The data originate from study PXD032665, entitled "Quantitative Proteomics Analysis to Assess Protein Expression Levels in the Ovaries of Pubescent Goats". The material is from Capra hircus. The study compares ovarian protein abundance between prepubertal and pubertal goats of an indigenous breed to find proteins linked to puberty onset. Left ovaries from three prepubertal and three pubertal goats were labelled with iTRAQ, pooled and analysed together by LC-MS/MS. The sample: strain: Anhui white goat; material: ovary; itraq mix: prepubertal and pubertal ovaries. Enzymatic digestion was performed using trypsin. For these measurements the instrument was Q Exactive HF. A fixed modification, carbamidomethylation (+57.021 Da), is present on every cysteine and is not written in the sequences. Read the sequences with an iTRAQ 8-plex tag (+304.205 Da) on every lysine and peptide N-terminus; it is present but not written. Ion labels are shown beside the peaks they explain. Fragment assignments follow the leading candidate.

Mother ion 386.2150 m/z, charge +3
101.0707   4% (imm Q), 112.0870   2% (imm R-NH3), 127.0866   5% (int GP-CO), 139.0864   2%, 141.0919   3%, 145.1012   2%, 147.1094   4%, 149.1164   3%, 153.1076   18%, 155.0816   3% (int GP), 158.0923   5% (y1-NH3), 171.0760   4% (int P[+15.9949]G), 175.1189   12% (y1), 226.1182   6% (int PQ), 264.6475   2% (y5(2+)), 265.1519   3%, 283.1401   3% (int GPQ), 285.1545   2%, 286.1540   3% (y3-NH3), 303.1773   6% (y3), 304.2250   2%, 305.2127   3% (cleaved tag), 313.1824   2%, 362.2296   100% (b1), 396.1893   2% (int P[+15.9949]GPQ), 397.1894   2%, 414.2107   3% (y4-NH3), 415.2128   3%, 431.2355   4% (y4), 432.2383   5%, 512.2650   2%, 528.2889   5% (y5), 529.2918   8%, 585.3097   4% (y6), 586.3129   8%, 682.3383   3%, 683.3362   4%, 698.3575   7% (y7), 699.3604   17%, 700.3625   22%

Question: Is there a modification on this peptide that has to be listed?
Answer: Yes, it carries oxidation on P3.

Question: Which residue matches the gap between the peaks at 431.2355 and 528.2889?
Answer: Gap: 97.0534 | Match: proline (P) | Residue mass: 97.0528

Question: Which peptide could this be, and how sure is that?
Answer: GPP[+15.9949]GPQGAR (90%)